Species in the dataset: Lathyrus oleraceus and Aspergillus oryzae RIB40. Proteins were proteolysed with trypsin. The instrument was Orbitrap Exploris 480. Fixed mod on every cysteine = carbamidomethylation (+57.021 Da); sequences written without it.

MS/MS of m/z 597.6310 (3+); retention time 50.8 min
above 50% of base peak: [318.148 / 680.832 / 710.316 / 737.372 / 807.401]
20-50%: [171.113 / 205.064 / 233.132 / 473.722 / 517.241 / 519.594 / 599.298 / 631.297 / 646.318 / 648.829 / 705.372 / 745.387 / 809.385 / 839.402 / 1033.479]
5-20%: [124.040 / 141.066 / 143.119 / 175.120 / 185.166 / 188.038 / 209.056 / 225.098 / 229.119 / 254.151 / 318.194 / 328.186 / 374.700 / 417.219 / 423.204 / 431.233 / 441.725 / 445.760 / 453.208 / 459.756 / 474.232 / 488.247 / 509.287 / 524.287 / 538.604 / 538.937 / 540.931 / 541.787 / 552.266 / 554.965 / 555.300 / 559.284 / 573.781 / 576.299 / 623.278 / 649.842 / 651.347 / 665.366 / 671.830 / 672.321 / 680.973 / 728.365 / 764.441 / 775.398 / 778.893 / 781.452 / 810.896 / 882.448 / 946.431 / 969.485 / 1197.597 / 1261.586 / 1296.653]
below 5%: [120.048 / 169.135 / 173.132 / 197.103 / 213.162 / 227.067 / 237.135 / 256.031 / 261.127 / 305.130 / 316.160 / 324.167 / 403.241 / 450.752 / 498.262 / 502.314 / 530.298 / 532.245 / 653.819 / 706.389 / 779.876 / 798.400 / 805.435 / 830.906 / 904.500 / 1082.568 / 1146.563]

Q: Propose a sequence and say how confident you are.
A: LGM[Oxidation]IVDLSHVSAETM[Oxidation]R (secure, 99%)

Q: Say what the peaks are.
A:
  175.12 y(1) +R
  423.20 y(3) +TM[Oxidation]
  623.28 y(5) +AE
  710.32 y(6) +S
  809.39 y(7) +V
  473.72 y(8)++ +H
  1033.48 y(9) +S
  517.24 y(9)++
  1146.56 y(10) +L
  573.78 y(10)++
  1261.59 y(11) +D
  631.30 y(11)++
  680.83 y(12)++ +V
  737.37 y(13)++ +I
  810.90 y(14)++ +M[Oxidation]
  540.93 y(14)+++
  839.40 y(15)++ +G
  171.11 b(2) +LG
  318.15 b(3) +M[Oxidation]
  431.23 b(4) +I
  530.30 b(5) +V
  305.13 y(2)-NH3
  488.25 y(4)-CH4SO
  559.28 y(5)-CH4SO
  646.32 y(6)-CH4SO
  745.39 y(7)-CH4SO
  882.45 y(8)-CH4SO
  441.73 y(8)-CH4SO++
  541.79 y(10)-CH4SO++
  599.30 y(11)-CH4SO++
  1296.65 y(12)-CH4SO
  648.83 y(12)-CH4SO++
  671.83 y(12)-H2O++
  672.32 y(12)-NH3++
  705.37 y(13)-CH4SO++
  728.37 y(13)-H2O++
  778.89 y(14)-CH4SO++
  807.40 y(15)-CH4SO++
  254.15 b(3)-CH4SO
  781.45 b(8)-CH4SO
  143.12 a(2)
  403.24 a(4)
  576.30 precursor-CH4SO+++
  185.17 internal IV-CO
  197.10 internal SH-CO
  205.06 internal GM[Oxidation]
  213.16 internal IV
  225.10 internal SH
  229.12 internal DL
  233.13 internal M[Oxidation]I-CO
  237.14 internal HV
  261.13 internal M[Oxidation]I
  324.17 internal SHV
  328.19 internal IVD
  417.22 internal GM[Oxidation]IV
  453.21 internal DLSH